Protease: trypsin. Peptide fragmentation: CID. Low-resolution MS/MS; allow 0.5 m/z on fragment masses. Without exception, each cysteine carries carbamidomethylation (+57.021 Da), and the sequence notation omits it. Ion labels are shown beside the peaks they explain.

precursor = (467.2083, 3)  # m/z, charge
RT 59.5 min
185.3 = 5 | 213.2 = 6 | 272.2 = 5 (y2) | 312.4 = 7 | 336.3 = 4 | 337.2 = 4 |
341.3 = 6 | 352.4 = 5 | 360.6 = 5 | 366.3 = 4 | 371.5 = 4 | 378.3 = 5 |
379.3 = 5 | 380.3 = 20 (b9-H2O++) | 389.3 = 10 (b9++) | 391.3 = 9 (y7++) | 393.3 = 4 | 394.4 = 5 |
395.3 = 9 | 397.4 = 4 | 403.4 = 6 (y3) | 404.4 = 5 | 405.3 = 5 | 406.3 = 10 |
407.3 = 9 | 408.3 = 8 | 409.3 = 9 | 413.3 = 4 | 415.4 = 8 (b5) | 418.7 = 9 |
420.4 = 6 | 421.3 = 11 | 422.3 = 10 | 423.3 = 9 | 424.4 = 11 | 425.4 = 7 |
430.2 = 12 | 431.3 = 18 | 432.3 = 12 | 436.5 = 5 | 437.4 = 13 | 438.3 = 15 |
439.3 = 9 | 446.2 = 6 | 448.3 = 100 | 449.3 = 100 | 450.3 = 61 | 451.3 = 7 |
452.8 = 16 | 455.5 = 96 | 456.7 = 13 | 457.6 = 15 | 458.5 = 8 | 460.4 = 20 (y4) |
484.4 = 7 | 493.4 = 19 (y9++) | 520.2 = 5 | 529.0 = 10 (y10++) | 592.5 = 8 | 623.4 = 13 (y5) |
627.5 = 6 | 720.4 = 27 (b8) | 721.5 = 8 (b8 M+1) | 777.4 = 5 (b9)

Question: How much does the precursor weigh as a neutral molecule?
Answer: The calculation (m/z − 1.00728) × 3 returns 1398.603 Da.

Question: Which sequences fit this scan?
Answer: GASQAGM(+15.99)TGYGMPR - almost certain, 99%

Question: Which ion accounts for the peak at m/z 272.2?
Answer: For m/z 272.2, the assignment is y2: the last 2 residues (PR), charge 1+.

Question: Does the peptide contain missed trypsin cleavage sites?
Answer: Zero.

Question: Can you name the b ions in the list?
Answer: b5, b8 and b9.